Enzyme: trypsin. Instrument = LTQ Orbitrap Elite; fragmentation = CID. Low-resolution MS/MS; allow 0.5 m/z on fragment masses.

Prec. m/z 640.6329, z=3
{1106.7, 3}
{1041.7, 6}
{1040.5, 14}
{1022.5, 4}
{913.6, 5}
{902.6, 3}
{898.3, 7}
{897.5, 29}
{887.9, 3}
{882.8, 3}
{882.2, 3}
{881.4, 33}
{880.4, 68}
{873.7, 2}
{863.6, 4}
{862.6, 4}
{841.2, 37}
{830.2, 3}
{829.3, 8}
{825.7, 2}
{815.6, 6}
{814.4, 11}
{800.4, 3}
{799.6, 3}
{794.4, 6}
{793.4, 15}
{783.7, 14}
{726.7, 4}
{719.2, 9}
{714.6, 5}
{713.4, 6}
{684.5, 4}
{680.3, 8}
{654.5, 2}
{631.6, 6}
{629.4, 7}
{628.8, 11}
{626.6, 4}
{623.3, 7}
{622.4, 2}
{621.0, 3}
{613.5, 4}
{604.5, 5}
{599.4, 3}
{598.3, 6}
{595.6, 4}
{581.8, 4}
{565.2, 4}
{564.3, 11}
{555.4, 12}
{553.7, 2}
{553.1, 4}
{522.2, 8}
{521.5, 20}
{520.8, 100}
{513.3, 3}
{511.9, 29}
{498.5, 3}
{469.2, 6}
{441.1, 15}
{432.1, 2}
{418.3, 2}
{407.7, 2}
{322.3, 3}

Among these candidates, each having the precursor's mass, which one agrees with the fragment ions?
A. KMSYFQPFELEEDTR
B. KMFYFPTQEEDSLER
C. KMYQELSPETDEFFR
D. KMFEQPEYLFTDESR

C
Per candidate, the matched b and y ions number 2 for A, 6 for B, 20 for C and 4 for D.

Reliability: confident
Matched peaks: y2 (322.3), b7^2+ (441.1), y3 (469.2), y8-18^2+ (511.9), y8^2+ (520.8), y9-18^2+ (555.4), y9^2+ (564.3), y4 (598.3), y4 13C (599.4), b10^2+ (604.5), b5 (680.3), y5 (713.4), b6 (793.4), b6 13C (794.4), y6 (814.4), b7 (880.4), b7 13C (881.4), y8 (1040.5), y8 13C (1041.7)